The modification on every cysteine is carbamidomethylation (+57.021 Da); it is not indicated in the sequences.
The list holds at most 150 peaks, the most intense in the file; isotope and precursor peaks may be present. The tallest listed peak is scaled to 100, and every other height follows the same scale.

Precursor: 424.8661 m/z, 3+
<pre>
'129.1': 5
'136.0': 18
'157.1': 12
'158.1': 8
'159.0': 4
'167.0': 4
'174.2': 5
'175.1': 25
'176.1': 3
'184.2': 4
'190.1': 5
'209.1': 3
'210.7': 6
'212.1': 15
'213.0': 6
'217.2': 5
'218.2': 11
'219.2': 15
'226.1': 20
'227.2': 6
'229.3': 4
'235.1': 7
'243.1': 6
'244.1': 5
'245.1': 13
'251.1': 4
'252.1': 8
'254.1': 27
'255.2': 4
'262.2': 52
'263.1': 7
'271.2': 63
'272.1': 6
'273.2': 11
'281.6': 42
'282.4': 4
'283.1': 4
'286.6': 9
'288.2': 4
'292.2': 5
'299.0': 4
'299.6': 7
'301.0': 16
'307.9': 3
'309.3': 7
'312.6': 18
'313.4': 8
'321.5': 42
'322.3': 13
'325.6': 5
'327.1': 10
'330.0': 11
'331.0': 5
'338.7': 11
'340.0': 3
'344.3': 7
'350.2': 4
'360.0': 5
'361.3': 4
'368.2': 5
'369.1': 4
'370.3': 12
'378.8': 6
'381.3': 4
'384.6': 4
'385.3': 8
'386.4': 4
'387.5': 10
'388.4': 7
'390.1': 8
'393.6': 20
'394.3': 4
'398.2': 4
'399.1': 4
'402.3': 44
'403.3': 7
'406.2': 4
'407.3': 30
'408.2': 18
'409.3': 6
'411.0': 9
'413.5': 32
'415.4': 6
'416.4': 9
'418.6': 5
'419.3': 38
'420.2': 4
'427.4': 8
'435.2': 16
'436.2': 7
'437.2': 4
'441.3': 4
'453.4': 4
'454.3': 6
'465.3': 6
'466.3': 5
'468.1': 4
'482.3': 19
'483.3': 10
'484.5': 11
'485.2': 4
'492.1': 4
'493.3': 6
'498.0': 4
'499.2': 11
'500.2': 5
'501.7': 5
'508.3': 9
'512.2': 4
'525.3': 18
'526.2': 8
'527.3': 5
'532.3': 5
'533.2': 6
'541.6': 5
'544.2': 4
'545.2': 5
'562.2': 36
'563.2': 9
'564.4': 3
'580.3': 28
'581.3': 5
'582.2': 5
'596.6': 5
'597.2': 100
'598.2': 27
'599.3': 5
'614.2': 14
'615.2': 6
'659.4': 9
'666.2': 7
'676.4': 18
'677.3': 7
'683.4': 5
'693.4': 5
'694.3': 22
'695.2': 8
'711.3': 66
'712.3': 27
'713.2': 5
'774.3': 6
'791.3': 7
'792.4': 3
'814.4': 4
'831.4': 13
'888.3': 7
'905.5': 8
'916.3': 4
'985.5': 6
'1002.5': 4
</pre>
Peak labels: 175.1 = y1, 262.2 = y2, 562.2 = y4, 281.6 = y4++, 676.4 = y5, 338.7 = y5++, 791.3 = y6, 905.5 = y7, 1002.5 = y8, 271.2 = b2, 368.2 = b3, 482.3 = b4, 597.2 = b5, 711.3 = b6, 157.1 = y1-H2O, 245.1 = y2-NH3, 254.1 = b2-NH3, 350.2 = b3-H2O, 129.1 = a1, 136.0 = immonium Y, 563.2 = y4 isotope, 598.2 = b5 isotope, 677.3 = y5 isotope, 712.3 = b6 isotope, 792.4 = y6 isotope
Best match: RNPNDNHYSR
P(correct): 0.99
Modifications: none
Chemical formula: C51H77N21O18
Precursor mass error: +0.7 ppm
Cleavages seen: 7 of 9
Measured neutral mass: 1271.576 Da
Order taken from the database: R1-N2, H7-Y8

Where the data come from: organism=Arabidopsis thaliana. Sample conditions: treatment: CLE45 peptide; material: roots; dose: 20 nM; time: 3 h treatment; extract: anti-GFP immunoprecipitate, gel lane 15-250 kDa. Digestion of the proteins employed trypsin. The spectra were recorded on Orbitrap Fusion. Fragment m/z values are accurate only to about 0.5.